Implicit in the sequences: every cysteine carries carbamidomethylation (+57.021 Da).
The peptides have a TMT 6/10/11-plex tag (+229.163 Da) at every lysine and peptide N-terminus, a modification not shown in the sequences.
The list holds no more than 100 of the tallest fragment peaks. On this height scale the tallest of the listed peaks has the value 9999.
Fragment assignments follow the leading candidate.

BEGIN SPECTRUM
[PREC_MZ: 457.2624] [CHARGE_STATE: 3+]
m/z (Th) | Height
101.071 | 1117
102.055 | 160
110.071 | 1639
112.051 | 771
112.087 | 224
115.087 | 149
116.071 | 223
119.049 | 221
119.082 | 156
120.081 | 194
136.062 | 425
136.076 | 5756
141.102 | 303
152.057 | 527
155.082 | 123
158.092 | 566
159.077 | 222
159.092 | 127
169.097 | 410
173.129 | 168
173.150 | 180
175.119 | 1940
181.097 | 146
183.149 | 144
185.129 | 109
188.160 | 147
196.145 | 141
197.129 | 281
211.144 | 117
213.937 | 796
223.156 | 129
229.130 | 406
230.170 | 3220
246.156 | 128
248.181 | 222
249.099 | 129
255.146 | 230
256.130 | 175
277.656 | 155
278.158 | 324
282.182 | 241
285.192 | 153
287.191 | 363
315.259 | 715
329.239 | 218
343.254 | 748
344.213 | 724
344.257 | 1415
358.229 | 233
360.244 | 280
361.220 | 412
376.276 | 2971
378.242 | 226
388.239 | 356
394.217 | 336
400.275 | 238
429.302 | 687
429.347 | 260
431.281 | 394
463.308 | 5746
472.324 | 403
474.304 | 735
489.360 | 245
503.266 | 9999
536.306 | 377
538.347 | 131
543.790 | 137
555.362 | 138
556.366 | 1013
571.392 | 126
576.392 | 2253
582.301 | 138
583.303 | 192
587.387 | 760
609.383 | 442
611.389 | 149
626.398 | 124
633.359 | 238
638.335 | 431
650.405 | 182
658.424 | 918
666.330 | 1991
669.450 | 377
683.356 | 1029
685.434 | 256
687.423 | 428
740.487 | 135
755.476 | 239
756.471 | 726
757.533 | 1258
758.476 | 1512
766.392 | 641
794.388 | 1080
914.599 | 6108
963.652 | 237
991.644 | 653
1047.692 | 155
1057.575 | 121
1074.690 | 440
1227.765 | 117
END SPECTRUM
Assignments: 101.071 (imm. Q) | 136.076 (imm. Y) | 230.170 (tag ion) | 287.191 (b1) | 344.213 (y4-NH3(2+)) | 360.244 (a2) | 376.276 (y1) | 388.239 (b2) | 463.308 (y2) | 503.266 (b3) | 576.392 (y3) | 638.335 (a4) | 666.330 (b4) | 687.423 (y4-NH3) | 766.392 (a5) | 794.388 (b5)
Putative peptide: GTDYQLSK - 0.99
Mods: only the fixed ones; Chemical formula: C55[13C]8H102N12[15N]2O19; Measured neutral mass: 1368.765 Da

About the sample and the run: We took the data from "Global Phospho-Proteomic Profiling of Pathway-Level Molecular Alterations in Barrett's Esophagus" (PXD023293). Organism(s): Homo sapiens. Conditions of this sample: material: esophageal biopsy; multiplexed: Barrett's esophagus, paired adjacent normal and non-Barrett's control biopsies. The digestion used trypsin. Recorded on Q Exactive HF-X. Note that fragments of known charge are reported as if singly charged.